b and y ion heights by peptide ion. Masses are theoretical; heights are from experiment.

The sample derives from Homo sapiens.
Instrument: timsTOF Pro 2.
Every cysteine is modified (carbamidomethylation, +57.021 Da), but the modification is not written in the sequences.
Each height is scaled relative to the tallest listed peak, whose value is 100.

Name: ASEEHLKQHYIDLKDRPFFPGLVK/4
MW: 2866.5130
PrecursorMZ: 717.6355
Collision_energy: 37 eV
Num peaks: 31
398.203 59 b7^2
417.162 50 b4
513.340 54 y5
530.762 56 b9^2
530.819 66 y9^2
554.221 67 b5
588.332 69 y10^2
612.294 67 b10^2
652.380 82 y11^2
667.305 46 b6
668.836 96 b11^2
708.922 71 y12^2
726.349 78 b12^2
766.435 81 y13^2
782.891 67 b13^2
795.400 52 b7
807.476 29 y7
822.977 96 y14^2
904.452 43 b15^2
904.509 100 y15^2
904.529 90 y8
923.458 33 b8
973.038 34 y16^2
1037.068 58 y17^2
1060.517 8 b9
1101.115 42 y18^2
1104.563 38 b18^2
1157.657 44 y19^2
1178.098 45 b19^2
1223.580 35 b10
1255.135 43 b21^2

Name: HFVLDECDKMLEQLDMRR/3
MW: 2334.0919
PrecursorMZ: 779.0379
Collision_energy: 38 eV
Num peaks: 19
285.135 11 b2
384.203 15 b3
462.261 59 y3
497.287 16 b4
577.287 57 y4
596.302 26 y9^2
612.314 9 b5
660.350 60 y10^2
717.863 55 y11^2
797.879 51 y12^2
818.430 19 y6
862.400 23 y13^2
919.913 25 y14^2
976.455 54 y15^2
1016.414 20 b8
1025.990 100 y16^2
1080.997 32 b17^2
1099.524 56 y17^2
1388.634 12 b11

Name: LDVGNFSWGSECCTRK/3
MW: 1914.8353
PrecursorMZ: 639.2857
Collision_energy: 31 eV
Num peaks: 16
404.262 40 y3
470.702 70 y7^2
499.213 39 y8^2
499.251 40 b5
564.292 36 y4
592.253 75 y9^2
635.769 60 y10^2
724.323 33 y5
766.324 55 y12^2
794.835 82 y13^2
844.369 73 y14^2
853.365 45 y6
901.883 100 y15^2
940.398 52 y7
997.419 73 y8
1183.498 46 y9

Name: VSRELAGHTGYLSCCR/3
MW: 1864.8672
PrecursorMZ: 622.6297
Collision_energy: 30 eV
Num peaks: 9
504.765 83 b10^2
508.718 65 y8^2
582.212 40 y4
586.296 66 b11^2
695.296 80 y5
713.394 100 b7
850.453 29 b8
915.381 40 y7
1016.429 38 y8

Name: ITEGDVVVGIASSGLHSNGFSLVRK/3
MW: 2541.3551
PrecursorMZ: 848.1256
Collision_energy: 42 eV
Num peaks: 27
516.230 20 b5
572.815 34 y10^2
615.298 24 b6
657.867 45 y12^2
701.383 38 y13^2
714.367 35 b7
744.900 49 y14^2
749.467 28 y6
768.407 38 b16^2
780.418 60 y15^2
813.435 40 b8
836.960 46 y16^2
865.471 71 y17^2
870.457 46 b9
915.005 50 y18^2
920.531 41 y8
964.539 32 y19^2
1007.563 48 y9
1014.073 63 y20^2
1071.587 55 y21^2
1100.098 100 y22^2
1144.622 55 y10
1164.619 63 y23^2
1215.143 88 y24^2
1314.728 30 y12
1401.760 29 y13
1559.829 34 y15